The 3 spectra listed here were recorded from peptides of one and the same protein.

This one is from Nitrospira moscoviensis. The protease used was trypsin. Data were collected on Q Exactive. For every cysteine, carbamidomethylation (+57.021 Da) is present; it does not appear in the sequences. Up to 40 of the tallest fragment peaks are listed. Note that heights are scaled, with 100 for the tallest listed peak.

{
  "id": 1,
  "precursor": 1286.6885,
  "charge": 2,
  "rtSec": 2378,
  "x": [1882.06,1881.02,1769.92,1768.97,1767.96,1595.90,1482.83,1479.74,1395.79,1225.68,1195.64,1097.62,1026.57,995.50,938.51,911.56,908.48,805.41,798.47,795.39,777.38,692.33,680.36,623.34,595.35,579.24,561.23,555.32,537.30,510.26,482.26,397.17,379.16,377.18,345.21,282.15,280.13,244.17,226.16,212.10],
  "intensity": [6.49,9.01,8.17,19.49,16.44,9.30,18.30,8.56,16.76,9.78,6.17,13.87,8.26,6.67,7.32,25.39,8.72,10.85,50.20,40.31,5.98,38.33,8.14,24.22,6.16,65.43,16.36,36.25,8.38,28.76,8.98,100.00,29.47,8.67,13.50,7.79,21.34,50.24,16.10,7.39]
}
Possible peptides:
1. [-17.0265]-QAPPSDLLGDLSGLQADLPKDLTPK 0.99
Peak assignments:
y2-H2O: 226.16
y2: 244.17
b3: 280.13
PPS internal: 282.15
y3: 345.21
b4: 377.18
PPSD internal: 397.17
PPSDL internal: 510.26
y5-H2O: 555.32
b6-H2O: 561.23
b6: 579.24
PPSDLL internal: 623.34
b7: 692.33
y7: 798.47
b8: 805.41
y8: 911.56
y9: 1026.57
y10: 1097.62
y23 2+: 1195.64
y11: 1225.68
y13: 1395.79
y14: 1482.83
y15: 1595.90
y17: 1767.96
y17 isotope: 1768.97
y18: 1881.02

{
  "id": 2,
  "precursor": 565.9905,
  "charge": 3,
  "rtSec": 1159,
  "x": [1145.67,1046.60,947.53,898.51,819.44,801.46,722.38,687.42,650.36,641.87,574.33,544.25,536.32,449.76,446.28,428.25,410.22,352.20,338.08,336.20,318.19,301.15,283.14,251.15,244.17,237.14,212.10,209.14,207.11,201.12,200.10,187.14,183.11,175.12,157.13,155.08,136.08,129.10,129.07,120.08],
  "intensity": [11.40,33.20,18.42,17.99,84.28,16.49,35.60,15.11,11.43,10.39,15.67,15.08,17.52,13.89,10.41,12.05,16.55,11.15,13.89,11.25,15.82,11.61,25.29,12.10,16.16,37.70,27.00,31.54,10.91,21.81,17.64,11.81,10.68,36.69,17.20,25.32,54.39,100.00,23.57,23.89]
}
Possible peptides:
1. AGATIHVVKPGETLFR 0.99
Peak assignments:
immonium F: 120.08
b2: 129.07
PG internal: 155.08
y1: 175.12
b3: 200.10
HV-CO internal: 209.14
HV internal: 237.14
IH internal: 251.15
b4-H2O: 283.14
b4: 301.15
HVV internal: 336.20
TIH internal: 352.20
y7 2+: 410.22
y4: 536.32
y11 2+: 641.87
b7: 650.36
y6: 722.38
y7: 819.44
y8: 947.53
y9: 1046.60
y10: 1145.67

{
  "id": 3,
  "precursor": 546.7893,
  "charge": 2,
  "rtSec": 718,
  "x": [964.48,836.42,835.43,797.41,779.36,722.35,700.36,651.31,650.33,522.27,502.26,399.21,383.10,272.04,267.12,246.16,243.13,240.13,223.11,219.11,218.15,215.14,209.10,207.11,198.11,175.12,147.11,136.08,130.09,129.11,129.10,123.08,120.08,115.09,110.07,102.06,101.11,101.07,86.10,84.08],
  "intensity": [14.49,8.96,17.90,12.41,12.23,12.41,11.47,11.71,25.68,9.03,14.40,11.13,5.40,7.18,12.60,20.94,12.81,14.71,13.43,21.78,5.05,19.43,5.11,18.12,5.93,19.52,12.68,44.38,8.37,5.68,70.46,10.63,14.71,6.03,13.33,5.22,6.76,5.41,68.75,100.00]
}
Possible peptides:
1. KELAEFEAR 0.99
Peak assignments:
immonium K-NH3: 84.08
immonium L/I: 86.10
a1: 101.11
immonium E: 102.06
immonium F: 120.08
y1: 175.12
b2-H2O: 240.13
y2: 246.16
y4: 522.27
y5: 651.31
y6: 722.35
y7: 835.43
y8: 964.48

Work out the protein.
LysM domain-containing protein (NITMOv2_2298, A0A0K2GCW8).

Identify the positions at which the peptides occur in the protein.
KELAEFEAR (72-80), QAPPSDLLGDLSGLQADLPKDLTPK (131-155), AGATIHVVKPGETLFR (169-184).

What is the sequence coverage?
The coverage comes to 50 of 218 residues, or 23%.